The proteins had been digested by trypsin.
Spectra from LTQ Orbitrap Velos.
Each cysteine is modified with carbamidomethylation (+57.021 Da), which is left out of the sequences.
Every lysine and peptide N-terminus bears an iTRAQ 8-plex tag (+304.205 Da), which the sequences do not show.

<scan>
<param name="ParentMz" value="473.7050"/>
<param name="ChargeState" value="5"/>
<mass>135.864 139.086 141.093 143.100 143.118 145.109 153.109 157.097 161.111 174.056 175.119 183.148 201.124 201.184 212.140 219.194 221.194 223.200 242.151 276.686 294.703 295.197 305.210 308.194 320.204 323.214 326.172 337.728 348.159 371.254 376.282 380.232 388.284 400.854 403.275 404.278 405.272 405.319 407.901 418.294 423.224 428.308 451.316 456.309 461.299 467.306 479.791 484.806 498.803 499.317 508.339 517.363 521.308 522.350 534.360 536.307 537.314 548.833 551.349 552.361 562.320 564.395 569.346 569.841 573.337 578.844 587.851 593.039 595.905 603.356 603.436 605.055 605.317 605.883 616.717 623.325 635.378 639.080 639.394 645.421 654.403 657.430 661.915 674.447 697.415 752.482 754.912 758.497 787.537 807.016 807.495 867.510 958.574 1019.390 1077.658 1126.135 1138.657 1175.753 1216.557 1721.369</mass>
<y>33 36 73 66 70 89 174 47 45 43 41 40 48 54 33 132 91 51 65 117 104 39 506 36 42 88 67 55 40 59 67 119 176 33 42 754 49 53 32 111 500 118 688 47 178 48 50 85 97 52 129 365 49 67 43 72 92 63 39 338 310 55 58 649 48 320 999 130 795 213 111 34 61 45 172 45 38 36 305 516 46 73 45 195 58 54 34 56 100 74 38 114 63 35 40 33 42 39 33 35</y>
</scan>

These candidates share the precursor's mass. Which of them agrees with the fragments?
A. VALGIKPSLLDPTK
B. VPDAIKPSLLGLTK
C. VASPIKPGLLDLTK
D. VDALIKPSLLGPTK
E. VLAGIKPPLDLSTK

E = VLAGIKPPLDLSTK.

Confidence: 99%
Matched peaks: 201.124 [int(LS)]; 242.151 [int(LAG)]; 276.686 [y2^2+]; 305.210 [intact tag]; 308.194 [int(PPL)]; 320.204 [y3^2+]; 326.172 [int(PLD)]; 376.282 [a1]; 404.278 [b1]; 423.224 [int(PPLD)]; 451.316 [y1]; 517.363 [b2]; 534.360 [y2-H2O]; 536.307 [int(PPLDL)]; 552.361 [y2]; 578.844 [y8-H2O^2+]; 587.851 [y8^2+]; 593.039 [y11^3+]; 595.905 [b6^2+]; 616.717 [y12^3+]; 639.394 [y3]; 645.421 [b4]; 654.403 [y13^3+]; 674.447 [int(AGIK)]; 752.482 [y4]; 758.497 [b5]; 807.016 [b10^2+]; 867.510 [y5]; 1077.658 [y7]